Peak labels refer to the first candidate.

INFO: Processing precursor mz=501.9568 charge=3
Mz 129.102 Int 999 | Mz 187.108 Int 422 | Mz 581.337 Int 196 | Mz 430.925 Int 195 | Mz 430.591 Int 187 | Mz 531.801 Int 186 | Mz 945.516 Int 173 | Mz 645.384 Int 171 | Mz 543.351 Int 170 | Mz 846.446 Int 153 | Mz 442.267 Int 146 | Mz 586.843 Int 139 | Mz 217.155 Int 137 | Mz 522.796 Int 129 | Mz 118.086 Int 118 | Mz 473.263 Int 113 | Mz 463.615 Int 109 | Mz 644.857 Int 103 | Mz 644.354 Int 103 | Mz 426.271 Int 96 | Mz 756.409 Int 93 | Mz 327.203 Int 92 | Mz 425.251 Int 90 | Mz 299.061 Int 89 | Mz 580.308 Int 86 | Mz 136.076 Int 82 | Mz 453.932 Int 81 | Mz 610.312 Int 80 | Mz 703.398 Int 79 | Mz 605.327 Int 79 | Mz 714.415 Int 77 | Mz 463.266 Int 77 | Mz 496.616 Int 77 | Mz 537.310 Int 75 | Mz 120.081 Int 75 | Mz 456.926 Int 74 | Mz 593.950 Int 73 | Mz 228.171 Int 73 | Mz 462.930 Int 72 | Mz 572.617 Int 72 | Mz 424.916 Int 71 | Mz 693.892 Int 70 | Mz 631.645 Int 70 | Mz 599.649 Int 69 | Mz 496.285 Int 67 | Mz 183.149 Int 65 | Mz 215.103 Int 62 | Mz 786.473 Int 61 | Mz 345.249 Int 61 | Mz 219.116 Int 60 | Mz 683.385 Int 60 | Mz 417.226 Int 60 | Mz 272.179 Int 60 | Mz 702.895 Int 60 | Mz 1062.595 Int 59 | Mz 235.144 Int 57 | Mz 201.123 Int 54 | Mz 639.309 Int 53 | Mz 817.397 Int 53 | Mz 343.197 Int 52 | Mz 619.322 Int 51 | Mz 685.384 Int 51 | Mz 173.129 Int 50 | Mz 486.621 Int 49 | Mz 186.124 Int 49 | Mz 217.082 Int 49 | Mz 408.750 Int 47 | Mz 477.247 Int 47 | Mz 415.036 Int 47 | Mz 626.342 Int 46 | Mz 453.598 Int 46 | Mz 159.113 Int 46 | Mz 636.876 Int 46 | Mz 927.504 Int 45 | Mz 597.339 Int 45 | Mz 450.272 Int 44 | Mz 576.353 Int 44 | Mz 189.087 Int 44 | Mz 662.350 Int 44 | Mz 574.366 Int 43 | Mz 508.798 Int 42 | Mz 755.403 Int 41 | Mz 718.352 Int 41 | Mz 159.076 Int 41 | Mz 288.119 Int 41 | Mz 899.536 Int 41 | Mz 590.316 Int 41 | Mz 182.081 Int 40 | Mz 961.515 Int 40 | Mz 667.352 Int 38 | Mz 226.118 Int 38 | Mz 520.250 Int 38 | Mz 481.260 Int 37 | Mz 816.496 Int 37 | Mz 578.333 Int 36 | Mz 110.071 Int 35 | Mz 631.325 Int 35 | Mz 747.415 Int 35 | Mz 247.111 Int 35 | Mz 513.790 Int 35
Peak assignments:
118.086  y1
217.155  y2
345.249  y3
173.129  y3++
543.351  y5
272.179  y5++
714.415  y7
899.536  y9
450.272  y9++
1062.595  y10
531.801  y10++
581.337  y11++
645.384  y12++
430.591  y12+++
463.615  y13+++
215.103  b2
343.197  b3
442.267  b4
605.327  b5
662.350  b6
961.515  b9
481.260  b9++
580.308  b11++
644.354  b12++
693.892  b13++
522.796  y10-H2O++
636.876  y12-NH3++
685.384  b13-NH3++
187.108  a2
496.285  parent-NH3+++
327.203  PTK internal
426.271  PTKV internal
136.076  immonium Y
430.925  y12+++ isotope
496.616  parent-NH3+++ isotope
644.857  b12++ isotope
Peptide: DVKVYGKGNPTKVV
P(correct): 99%
Other contenders: none found
PTMs: none; Mass error: +1.9 ppm; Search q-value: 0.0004; Protein: Carbamoyl-phosphate synthase [ammonia], mitochondrial (CPS1, P31327); Order not fixed by the main ion series: G8-N9, P10-T11

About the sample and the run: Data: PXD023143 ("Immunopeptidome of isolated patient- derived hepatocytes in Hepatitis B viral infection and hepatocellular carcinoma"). The sample originates from Homo sapiens. Experimental condition: extract: HLA-I bound peptides (immunoprecipitation). Digestion enzyme: none used. Fragmentation was carried out by HCD, with Orbitrap Fusion Lumos as the instrument.